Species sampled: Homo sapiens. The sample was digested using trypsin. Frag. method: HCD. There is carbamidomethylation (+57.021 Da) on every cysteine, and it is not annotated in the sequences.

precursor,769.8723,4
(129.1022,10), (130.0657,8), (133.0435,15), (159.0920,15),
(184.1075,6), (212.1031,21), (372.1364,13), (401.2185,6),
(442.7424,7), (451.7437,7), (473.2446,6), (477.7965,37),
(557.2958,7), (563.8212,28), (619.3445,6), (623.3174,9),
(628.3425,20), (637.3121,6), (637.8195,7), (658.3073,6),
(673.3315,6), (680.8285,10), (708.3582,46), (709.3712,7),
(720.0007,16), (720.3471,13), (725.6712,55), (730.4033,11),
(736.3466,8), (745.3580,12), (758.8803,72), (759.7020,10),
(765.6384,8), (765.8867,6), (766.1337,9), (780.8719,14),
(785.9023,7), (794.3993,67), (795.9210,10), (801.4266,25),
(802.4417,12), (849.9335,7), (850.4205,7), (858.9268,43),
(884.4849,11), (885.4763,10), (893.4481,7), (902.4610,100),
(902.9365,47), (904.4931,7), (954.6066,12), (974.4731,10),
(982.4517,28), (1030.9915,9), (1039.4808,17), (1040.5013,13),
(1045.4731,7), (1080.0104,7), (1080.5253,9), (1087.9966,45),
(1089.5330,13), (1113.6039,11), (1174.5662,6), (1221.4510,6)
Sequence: KKGETWATPNCSEATCEGN(+0.98)NVISLRPR
Assignment confidence: high, 90%
Could also be: KKGETWATPNCSEATCEGNN(+0.98)VISLRPR [very low, 10%]
The fragments leave the site open.
Calculated mass: 3075.4502 Da
Precursor mass error: +3.2 ppm
Intensity explained: 69%
Fragment ions (top candidate):
y8++: 477.7965
y10++: 563.8212
y11++: 628.3425
y12++: 708.3582
y13++: 758.8803
y14++: 794.3993
y15++: 858.9268
y17++: 982.4517
y18++: 1039.4808
y19++: 1087.9966
y19+++: 725.6712
b2++: 129.1022
b7+: 801.4266
b7++: 401.2185
b8+: 902.4610
b8++: 451.7437
b10++: 557.2958
b11++: 637.3121
b12++: 680.8285
b14++: 780.8719
y11-H2O++: 619.3445
y15-NH3++: 850.4205
y16-H2O++: 893.4481
b8-H2O++: 442.7424
b13-H2O++: 736.3466
internal PN-CO: 184.1075
internal PN: 212.1031
internal PNC: 372.1364
imm. C(cam): 133.0435
imm. W: 159.0920
b11++ isotope: 637.8195